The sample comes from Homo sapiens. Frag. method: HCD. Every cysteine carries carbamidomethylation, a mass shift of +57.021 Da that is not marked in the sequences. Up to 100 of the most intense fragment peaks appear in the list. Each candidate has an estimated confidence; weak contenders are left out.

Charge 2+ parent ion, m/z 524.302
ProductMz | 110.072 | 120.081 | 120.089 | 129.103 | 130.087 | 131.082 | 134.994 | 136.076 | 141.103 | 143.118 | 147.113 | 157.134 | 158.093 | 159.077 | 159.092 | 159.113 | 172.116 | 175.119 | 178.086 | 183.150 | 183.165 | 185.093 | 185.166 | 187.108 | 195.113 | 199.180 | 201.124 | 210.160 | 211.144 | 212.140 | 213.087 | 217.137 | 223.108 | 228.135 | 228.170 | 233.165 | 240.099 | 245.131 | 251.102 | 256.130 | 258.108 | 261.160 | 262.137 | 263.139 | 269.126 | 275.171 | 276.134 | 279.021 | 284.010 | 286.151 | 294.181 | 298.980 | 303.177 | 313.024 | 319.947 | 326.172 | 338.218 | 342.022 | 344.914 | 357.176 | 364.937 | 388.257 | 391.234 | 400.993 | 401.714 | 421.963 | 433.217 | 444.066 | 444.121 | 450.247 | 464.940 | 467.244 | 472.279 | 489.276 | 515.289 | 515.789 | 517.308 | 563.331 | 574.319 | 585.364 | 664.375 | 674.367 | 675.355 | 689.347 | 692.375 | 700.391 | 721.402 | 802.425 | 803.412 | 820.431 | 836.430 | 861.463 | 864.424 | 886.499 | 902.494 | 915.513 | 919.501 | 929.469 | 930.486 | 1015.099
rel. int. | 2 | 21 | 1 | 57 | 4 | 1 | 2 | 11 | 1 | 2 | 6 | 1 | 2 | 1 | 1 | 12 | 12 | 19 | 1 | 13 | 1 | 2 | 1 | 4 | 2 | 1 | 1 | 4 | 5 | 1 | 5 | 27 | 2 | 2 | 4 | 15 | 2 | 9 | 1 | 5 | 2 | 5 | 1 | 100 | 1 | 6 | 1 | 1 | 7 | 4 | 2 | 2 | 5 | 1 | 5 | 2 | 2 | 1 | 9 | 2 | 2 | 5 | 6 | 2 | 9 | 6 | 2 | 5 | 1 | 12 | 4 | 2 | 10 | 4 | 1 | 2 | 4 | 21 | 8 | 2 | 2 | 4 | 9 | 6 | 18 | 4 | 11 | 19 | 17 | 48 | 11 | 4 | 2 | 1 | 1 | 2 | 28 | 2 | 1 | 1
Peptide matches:
- KVQELFQR	0.99
PTMs: none; Molecular formula: C47H78N14O13; Theoretical neutral mass: 1046.5873 Da; Share of listed intensity explained: 34%; Protein's organism: Homo sapiens; Neutral mass: 1046.589 Da; Order not shown by the fragments: none
Ion assignments:
820.431	y6
919.501	y7
563.331	y4
120.081	Imm-F
802.425	y6-H2O
175.119	y1
692.375	y5
803.412	y6-NH3
450.247	y3
401.714	y6-H2O(2+)
211.144	b2-NH3
303.177	y2
286.151	y2-NH3
228.170	b2
210.160	b2-H2O
674.367	y5-H2O
357.176	int VQE
515.789	parent-NH3(2+)
158.093	y1-NH3
433.217	y3-NH3
338.218	b3-H2O